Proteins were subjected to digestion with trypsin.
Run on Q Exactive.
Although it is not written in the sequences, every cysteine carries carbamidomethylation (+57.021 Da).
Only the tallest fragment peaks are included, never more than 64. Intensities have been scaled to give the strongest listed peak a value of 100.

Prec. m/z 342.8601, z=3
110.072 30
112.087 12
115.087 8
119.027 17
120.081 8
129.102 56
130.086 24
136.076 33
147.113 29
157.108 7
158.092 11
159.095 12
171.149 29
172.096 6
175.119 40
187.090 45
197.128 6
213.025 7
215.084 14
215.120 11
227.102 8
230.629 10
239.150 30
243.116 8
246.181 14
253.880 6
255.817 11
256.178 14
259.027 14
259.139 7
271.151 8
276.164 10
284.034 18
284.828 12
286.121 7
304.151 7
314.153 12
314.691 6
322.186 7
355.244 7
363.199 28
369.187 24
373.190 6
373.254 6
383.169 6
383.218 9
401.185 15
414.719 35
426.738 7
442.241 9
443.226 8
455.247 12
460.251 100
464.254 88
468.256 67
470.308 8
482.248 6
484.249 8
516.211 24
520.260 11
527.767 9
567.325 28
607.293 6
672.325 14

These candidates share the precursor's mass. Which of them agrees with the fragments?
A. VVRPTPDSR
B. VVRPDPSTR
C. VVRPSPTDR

B

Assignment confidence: 0.99
Matched peaks:
| m/z | ion |
|---|---|
| 112.087 | imm R-NH3 |
| 157.108 | y1-H2O |
| 158.092 | y1-NH3 |
| 171.149 | a2 |
| 175.119 | y1 |
| 230.629 | y4(2+) |
| 259.139 | y2-NH3 |
| 276.164 | y2 |
| 355.244 | b3 |
| 363.199 | y3 |
| 369.187 | internal RPD |
| 414.719 | y7(2+) |
| 442.241 | y4-H2O |
| 443.226 | y4-NH3 |
| 455.247 | y8-H2O(2+) |
| 460.251 | y4 |
| 464.254 | y8(2+) |
| 468.256 | internal VRPD |
| 567.325 | b5 |
| 672.325 | y6 |